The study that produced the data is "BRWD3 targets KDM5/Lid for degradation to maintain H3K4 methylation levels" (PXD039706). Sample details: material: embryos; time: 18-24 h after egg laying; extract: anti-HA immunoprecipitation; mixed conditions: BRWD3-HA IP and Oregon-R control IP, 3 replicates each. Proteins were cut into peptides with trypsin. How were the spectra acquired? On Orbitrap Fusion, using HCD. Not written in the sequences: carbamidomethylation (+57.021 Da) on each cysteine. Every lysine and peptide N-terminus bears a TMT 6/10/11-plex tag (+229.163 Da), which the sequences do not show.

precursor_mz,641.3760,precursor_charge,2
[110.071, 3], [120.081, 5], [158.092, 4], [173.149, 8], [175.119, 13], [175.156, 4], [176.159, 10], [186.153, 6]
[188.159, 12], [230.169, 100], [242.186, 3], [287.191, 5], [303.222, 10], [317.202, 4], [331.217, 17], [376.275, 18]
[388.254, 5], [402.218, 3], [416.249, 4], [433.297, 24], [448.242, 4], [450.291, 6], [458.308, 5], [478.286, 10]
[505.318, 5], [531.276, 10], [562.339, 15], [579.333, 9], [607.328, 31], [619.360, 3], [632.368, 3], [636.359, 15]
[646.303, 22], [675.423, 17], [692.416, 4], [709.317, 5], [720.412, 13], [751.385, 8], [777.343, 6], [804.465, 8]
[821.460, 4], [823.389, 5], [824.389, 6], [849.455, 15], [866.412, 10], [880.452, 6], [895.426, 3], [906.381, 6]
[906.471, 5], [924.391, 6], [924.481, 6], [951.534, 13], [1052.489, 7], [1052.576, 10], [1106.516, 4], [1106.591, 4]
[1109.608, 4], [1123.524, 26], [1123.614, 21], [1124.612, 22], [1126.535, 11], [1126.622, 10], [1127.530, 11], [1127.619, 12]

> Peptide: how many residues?
It contains 7 residues.

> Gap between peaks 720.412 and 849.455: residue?
Delta = 129.043; match: glutamate (E) (residue mass 129.043).

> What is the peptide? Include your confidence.
TFELEGK - secure

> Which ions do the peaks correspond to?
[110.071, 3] [?], [120.081, 5] [Imm-F], [158.092, 4] [?], [173.149, 8] [?], [175.119, 13] [?], [175.156, 4] [?], [176.159, 10] [?], [186.153, 6] [?]
[188.159, 12] [?], [230.169, 100] [cleaved tag], [242.186, 3] [?], [287.191, 5] [?], [303.222, 10] [a1+], [317.202, 4] [?], [331.217, 17] [b1+], [376.275, 18] [y1+]
[388.254, 5] [?], [402.218, 3] [?], [416.249, 4] [?], [433.297, 24] [y2+], [448.242, 4] [?], [450.291, 6] [a2+], [458.308, 5] [?], [478.286, 10] [b2+]
[505.318, 5] [?], [531.276, 10] [?], [562.339, 15] [y3+], [579.333, 9] [a3+], [607.328, 31] [b3+], [619.360, 3] [?], [632.368, 3] [prec-H2O++], [636.359, 15] [?]
[646.303, 22] [?], [675.423, 17] [y4+], [692.416, 4] [a4+], [709.317, 5] [?], [720.412, 13] [b4+], [751.385, 8] [?], [777.343, 6] [?], [804.465, 8] [y5+]
[821.460, 4] [a5+], [823.389, 5] [?], [824.389, 6] [?], [849.455, 15] [b5+], [866.412, 10] [?], [880.452, 6] [?], [895.426, 3] [?], [906.381, 6] [?]
[906.471, 5] [b6+], [924.391, 6] [?], [924.481, 6] [?], [951.534, 13] [y6+], [1052.489, 7] [?], [1052.576, 10] [?], [1106.516, 4] [?], [1106.591, 4] [?]
[1109.608, 4] [?], [1123.524, 26] [?], [1123.614, 21] [?], [1124.612, 22] [?], [1126.535, 11] [?], [1126.622, 10] [?], [1127.530, 11] [?], [1127.619, 12] [?]

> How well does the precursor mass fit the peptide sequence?
Calculated m/z: 641.3764; error: -0.6 ppm.

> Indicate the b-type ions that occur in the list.
b1, b2, b3, b4, b5 and b6.